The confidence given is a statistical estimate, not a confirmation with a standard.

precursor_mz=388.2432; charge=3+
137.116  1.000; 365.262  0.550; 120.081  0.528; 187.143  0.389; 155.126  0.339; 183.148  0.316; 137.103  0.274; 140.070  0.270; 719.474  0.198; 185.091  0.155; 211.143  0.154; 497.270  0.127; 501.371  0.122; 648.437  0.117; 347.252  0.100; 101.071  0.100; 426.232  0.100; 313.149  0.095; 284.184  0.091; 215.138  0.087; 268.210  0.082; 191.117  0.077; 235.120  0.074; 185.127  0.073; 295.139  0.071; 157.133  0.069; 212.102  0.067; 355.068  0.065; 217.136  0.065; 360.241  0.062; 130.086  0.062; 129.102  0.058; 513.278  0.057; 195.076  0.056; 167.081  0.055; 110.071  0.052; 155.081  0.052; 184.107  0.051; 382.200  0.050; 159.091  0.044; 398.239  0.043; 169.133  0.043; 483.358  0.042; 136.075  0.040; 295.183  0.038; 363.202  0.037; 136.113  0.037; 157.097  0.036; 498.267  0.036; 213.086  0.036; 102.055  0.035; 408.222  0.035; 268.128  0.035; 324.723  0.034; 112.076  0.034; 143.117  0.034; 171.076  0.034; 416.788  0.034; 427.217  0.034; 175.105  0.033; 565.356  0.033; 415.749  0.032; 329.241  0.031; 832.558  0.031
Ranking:
1. QTTLAFK[Label:13C(6)15N(2)]PIK[Label:13C(6)15N(2)]: 99%
Chemical formula: C42[13C]12H91N9[15N]4O14; Calculated mass: 1161.7092 Da; Matched intensity: 53%; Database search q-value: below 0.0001; Protein: DNA topoisomerase 2-alpha (TOP2A, P11388); Location: 1277-1286
Annotated peaks:
137.12	y(1)-H2O
365.26	y(3)
120.08	F immonium
155.13	y(1)
719.47	y(6)
497.27	b(5)-H2O
501.37	y(4)
648.44	y(5)
347.25	y(3)-H2O
101.07	a(1)
426.23	b(4)-H2O
313.15	b(3)-H2O
268.21	y(2)
212.10	b(2)-H2O
360.24	y(6) 2+
483.36	y(4)-H2O
213.09	b(2)-NH3
324.72	y(5) 2+
416.79	y(7) 2+
427.22	b(4)-NH3
832.56	y(7)

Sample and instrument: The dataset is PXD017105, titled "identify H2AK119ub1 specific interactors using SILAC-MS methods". The origin of the sample is Homo sapiens. Recorded for this sample: strain: HEK293T; material: nuclear extract pull-down; extract: mononucleosome pull-down, in-gel digest; bait: H2AK119ub1 mononucleosome and unmodified H2A mononucleosome mixed. Peptides were produced with trypsin as the protease. Instrument: Q Exactive; fragmentation: HCD.